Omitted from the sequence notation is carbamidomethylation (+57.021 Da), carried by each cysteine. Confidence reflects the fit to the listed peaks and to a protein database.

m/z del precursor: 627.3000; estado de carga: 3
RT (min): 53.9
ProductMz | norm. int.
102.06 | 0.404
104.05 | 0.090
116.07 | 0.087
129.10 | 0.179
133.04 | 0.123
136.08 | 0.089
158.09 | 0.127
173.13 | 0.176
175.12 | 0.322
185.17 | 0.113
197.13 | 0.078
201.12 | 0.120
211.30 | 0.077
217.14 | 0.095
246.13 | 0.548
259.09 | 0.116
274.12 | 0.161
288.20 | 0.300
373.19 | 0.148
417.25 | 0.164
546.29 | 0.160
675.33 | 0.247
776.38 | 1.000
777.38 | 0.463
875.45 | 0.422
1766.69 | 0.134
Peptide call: CIVTCEELVTEEEIR
Estimated confidence: 99%
Could also be: none in contention
Modifications: only the fixed ones | Molecular formula: C77H130N20O30S2 | Share of listed intensity explained: 76% | Cleavages seen: 9 of 14 | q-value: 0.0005 | Source protein: Glutaconate CoA-transferase subunit A (HMPREF9195_01431, A0AA87NU66) | Precursor neutral mass: 1878.878 Da
Annotated peaks: y6+ 776.38 | a2+ 246.13 | y7+ 875.45 | imm E 102.06 | y1+ 175.12 | y2+ 288.20 | y5+ 675.33 | VT-CO internal 173.13 | y3+ 417.25 | b2+ 274.12 | y4+ 546.29 | b3+ 373.19 | y1-NH3+ 158.09 | a1+ 133.04 | VT internal 201.12 | EE internal 259.09

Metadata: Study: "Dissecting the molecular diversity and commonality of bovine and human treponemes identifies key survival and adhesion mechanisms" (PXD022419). Protease used: trypsin. MS instrument: Q Exactive.